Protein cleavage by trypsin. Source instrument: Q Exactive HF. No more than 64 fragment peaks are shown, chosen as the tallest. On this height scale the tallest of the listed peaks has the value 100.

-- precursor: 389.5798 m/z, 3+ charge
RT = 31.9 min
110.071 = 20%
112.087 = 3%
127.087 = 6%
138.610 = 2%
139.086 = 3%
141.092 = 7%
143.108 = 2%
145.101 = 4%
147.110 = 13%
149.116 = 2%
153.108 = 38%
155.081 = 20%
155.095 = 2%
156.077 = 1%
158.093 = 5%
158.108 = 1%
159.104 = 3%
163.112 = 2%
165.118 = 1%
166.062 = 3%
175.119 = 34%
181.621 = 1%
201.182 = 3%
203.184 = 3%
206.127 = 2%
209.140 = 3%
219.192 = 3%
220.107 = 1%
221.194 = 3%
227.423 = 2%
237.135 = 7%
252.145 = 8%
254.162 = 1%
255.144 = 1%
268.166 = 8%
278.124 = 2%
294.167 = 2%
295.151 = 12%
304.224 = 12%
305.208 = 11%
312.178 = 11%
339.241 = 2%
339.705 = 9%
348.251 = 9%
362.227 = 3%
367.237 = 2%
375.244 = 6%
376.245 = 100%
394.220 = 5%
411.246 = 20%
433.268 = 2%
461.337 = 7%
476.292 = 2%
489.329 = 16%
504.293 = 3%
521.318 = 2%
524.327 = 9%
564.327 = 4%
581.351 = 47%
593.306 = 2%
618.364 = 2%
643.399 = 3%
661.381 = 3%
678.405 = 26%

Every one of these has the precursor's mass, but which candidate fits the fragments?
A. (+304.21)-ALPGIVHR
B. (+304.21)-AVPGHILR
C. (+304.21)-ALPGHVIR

Answer: A
Ion matches (b and y): 10 for A, 2 for B and 8 for C.

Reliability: confident
Ion assignments: immonium H at 110.071; immonium R-NH3 at 112.087; PG-CO internal at 127.087; PG internal at 155.081; y1-NH3 at 158.093; y1 at 175.119; y3 2+ at 206.127; VH-CO internal at 209.140; VH internal at 237.135; LPG internal at 268.166; y2-H2O at 294.167; y2-NH3 at 295.151; y2 at 312.178; y6 2+ at 339.705; a1 at 348.251; b1 at 376.245; y3-NH3 at 394.220; y3 at 411.246; a2 at 461.337; b2 at 489.329; PGIVH internal at 504.293; y4 at 524.327; y5-NH3 at 564.327; y5 at 581.351; y6-NH3 at 661.381; y6 at 678.405